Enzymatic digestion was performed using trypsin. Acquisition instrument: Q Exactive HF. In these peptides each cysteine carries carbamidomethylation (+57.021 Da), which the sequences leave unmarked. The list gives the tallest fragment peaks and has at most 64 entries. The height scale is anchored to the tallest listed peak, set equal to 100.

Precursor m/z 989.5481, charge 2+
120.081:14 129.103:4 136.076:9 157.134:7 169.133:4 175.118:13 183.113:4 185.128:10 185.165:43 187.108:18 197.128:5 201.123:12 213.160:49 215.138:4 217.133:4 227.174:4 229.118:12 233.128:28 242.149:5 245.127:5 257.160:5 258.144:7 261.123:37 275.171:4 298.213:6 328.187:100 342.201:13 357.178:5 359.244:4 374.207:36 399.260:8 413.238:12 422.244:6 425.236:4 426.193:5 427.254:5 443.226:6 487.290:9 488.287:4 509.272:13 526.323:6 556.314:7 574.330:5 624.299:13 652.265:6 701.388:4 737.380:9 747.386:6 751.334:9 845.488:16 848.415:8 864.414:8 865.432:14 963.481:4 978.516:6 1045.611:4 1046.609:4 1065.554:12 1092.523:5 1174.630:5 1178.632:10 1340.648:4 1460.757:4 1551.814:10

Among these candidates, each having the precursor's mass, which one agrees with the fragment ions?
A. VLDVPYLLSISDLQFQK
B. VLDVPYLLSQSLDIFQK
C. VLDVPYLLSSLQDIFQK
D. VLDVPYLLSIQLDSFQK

Best fit: D
Totals of matched b and y ions: 10 for A, 9 for B, 9 for C and 13 for D.

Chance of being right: 99%
Ion assignments:
  275.171 y2+
  422.244 y3+
  509.272 y4+
  624.299 y5+
  737.380 y6+
  865.432 y7+
  978.516 y8+
  1065.554 y9+
  1178.632 y10+
  1551.814 y13+
  213.160 b2+
  328.187 b3+
  427.254 b4+
  129.103 y1-H2O+
  257.160 y2-H2O+
  258.144 y2-NH3+
  848.415 y7-NH3+
  185.165 a2+
  399.260 a4+
  169.133 int VP-CO
  183.113 int LS-H2O
  197.128 int VP
  201.123 int LS
  227.174 int LL
  229.118 int LD
  233.128 int PY-CO
  242.149 int IQ
  261.123 int PY
  357.178 int QLD
  374.207 int PYL
  425.236 int LDVP
  487.290 int PYLL
  120.081 imm F
  136.076 imm Y